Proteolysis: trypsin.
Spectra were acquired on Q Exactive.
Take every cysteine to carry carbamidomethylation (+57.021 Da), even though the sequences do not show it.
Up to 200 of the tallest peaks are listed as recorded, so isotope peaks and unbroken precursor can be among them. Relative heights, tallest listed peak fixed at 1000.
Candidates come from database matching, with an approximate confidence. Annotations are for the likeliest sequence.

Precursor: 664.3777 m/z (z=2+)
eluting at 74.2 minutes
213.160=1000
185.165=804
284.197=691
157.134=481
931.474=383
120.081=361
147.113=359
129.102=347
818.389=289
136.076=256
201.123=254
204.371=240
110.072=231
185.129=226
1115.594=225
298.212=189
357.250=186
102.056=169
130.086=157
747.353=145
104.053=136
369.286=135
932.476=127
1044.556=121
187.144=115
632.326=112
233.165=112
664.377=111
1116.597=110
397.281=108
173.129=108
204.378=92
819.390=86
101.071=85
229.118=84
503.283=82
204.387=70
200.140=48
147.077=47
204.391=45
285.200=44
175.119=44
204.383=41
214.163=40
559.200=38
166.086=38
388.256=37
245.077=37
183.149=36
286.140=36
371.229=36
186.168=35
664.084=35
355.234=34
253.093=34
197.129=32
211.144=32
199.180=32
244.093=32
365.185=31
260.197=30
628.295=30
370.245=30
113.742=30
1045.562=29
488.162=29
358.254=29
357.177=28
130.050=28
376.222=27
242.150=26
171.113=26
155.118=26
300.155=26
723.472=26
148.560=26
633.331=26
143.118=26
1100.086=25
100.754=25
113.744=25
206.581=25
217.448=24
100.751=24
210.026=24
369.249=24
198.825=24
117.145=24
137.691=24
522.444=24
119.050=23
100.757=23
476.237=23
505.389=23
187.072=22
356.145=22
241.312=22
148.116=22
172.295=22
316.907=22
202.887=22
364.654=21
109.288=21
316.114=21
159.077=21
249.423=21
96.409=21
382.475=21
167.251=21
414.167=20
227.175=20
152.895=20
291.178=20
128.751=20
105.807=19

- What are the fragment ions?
  101.071: imm. Q, 102.056: imm. E, 129.102: y1-H2O, 130.086: y1-NH3, 147.113: y1, 148.116: y1 M+1, 157.134: internal-LA-CO, 159.077: internal-AD-CO, 185.129: internal-LA, 185.165: a2, 186.168: a2 M+1, 187.072: internal-AD, 199.180: internal-IL-CO, 213.160: b2, 214.163: b2 M+1, 227.175: internal-IL, 242.150: internal-QL, 244.093: internal-DQ, 245.077: internal-DE, 260.197: y2, 284.197: b3, 285.200: b3 M+1, 298.212: internal-LAI, 300.155: internal-LAD, 316.114: internal-ADE, 357.177: internal-DQL, 369.249: internal-AILA, 369.286: a4, 370.245: y3-H2O, 371.229: y3-NH3, 388.256: y3, 397.281: b4, 488.162: internal-DEDQ, 503.283: y4, 632.326: y5, 633.331: y5 M+1, 664.377: parent^2, 747.353: y6, 818.389: y7, 819.390: y7 M+1, 931.474: y8, 932.476: y8 M+1, 1044.556: y9, 1045.562: y9 M+1, 1115.594: y10, 1116.597: y10 M+1

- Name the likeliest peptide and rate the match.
  VLAILADEDQLK
Certainty: 0.99
Close rivals: none found

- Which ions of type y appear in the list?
  y1, y2, y3, y4, y5, y6, y7, y8, y9 and y10.

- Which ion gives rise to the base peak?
  For m/z 213.160, the assignment is b2: the first 2 residues (VL), charge 1+.

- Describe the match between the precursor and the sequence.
  The theoretical m/z is 664.3770, which gives an error of +1.0 ppm.